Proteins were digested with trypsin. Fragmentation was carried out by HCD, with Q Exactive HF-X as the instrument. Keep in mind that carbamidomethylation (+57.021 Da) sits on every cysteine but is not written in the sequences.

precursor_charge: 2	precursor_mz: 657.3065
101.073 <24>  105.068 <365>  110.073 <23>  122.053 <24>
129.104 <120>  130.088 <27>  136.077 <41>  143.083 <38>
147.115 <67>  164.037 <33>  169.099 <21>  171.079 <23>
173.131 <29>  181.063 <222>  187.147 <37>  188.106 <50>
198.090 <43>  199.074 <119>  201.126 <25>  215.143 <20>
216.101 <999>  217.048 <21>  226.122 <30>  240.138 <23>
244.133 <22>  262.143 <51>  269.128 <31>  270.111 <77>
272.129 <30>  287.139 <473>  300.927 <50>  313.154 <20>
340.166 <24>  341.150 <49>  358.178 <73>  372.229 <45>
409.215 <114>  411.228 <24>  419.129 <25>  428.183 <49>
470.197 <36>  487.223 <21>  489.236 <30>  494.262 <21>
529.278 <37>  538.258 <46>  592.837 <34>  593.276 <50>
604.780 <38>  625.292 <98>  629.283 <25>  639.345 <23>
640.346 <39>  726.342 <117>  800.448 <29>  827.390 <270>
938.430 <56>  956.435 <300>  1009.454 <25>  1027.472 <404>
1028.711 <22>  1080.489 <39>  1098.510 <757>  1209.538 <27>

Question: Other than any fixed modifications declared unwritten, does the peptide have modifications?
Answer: No, nothing to report.

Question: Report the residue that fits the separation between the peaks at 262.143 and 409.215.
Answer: Gap: 147.072 | Match: phenylalanine (F) | Residue mass: 147.068

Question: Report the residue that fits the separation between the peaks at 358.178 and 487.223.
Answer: Gap 129.045: glutamate (E), residue mass 129.043.

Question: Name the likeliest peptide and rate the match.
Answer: {"SQAAETTSEFDK": 0.99}

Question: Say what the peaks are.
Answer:
147.115  y1 +K
262.143  y2 +D
409.215  y3 +F
538.258  y4 +E
625.292  y5 +S
726.342  y6 +T
827.390  y7 +T
956.435  y8 +E
1027.472  y9 +A
1098.510  y10 +A
216.101  b2 +SQ
287.139  b3 +A
358.178  b4 +A
487.223  b5 +E
129.104  y1-H2O
130.088  y1-NH3
244.133  y2-H2O
938.430  y8-H2O
1009.454  y9-H2O
1209.538  y11-NH3
604.780  y11-H2O 2+
198.090  b2-H2O
199.074  b2-NH3
269.128  b3-H2O
270.111  b3-NH3
340.166  b4-H2O
341.150  b4-NH3
470.197  b5-NH3
188.106  a2
143.083  int AA
272.129  int AAE
101.073  Imm-Q

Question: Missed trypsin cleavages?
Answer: Missed sites: 0.

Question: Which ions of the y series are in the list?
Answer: y1, y2, y3, y4, y5, y6, y7, y8, y9 and y10.

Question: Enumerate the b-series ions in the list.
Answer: b2, b3, b4 and b5.